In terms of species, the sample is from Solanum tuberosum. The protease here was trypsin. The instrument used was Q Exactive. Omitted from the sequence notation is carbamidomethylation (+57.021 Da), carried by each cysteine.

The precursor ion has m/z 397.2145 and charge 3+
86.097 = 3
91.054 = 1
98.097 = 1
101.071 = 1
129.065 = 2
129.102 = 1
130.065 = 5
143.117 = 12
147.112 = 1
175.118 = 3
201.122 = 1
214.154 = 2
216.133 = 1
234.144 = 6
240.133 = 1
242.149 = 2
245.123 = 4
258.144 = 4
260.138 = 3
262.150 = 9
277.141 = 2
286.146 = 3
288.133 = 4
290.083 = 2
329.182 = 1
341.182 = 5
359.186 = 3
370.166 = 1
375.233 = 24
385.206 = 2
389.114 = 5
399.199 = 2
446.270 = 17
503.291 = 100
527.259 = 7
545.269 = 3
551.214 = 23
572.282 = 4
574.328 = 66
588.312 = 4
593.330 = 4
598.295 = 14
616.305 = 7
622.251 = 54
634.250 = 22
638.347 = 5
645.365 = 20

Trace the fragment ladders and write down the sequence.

The precursor appears at m/z 397.2145 with charge 3+; its neutral mass is 1188.622 Da.

y ladder as read from the C-terminus, with water plus a proton (19.018) as the base:
y1 175.118: +156.100 = R
y2 262.150: +87.032 = S
y3 375.233: +113.083 = L/I
y4 446.270: +71.037 = A
y5 503.291: +57.021 = G
y6 574.328: +71.037 = A
y7 645.365: +71.037 = A
Last y -> MH+ (whole peptide): 544.26 = an unresolved gap

b ions in order from the N-terminus, measured from a proton (1.007):
b 258.144: +257.137 = a gap (could be E + K, or R + T, in either order)
b 359.186: +101.042 = T
b 545.269: +186.083 = W
b 616.305: +71.036 = A

These steps get as far as {257.137}TWAAGALSR, leaving the gaps open. Leu and Ile weigh the same, so both are written L.

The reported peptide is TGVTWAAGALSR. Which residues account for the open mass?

Gap 257.137 -> TGV (257.138)
Its calculated mass is 1188.625 Da, and the precursor gives 1188.622.

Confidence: very high
Explained peaks: y1 175.118; y2 262.150; y3 375.233; y4 446.270; y5 503.291; y6 574.328; y7 645.365; b3 258.144; b4 359.186; b5 545.269; b6 616.305; y2-NH3 245.123; b3-H2O 240.133; b4-H2O 341.182; b5-H2O 527.259; b6-H2O 598.295; a6 588.312; AG-CO internal 101.071; AG internal 129.065; VT internal 201.122; GAL internal 242.149; TW-CO internal 260.138; TW internal 288.133; GALS internal 329.182; Imm-L/I 86.097